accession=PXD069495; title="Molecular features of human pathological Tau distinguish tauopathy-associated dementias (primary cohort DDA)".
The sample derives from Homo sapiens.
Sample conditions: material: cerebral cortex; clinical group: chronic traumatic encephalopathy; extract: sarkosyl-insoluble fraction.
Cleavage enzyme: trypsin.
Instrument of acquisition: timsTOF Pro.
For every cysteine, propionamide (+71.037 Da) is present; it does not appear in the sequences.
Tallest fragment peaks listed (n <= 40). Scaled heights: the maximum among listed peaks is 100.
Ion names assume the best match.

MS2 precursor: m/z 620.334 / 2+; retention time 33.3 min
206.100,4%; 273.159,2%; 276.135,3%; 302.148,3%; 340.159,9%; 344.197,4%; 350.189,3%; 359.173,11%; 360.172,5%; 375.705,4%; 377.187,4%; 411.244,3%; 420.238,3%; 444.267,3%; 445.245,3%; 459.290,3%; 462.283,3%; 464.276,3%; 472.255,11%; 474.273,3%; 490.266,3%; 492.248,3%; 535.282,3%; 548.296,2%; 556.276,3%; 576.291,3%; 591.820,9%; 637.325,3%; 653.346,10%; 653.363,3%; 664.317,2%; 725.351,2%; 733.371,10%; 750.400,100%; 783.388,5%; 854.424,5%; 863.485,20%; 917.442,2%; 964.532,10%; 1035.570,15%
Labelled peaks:
b3	276.14
int. PNQ	340.16
b4-H2O	359.17
y6++	375.71
b4	377.19
y3	411.24
b5-H2O	472.26
b5	490.27
int. PNQVH	576.29
y10++	591.82
y5	653.35
y6-NH3	733.37
y6	750.40
y7	863.49
y8	964.53
y9	1035.57
Top hit: GFATLPNQVHR (0.99)
PTMs: none; Monoisotopic mass: 1238.6520 Da; Share of listed intensity explained: 75%; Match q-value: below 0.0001; Peptide ends: one end was not made by the enzyme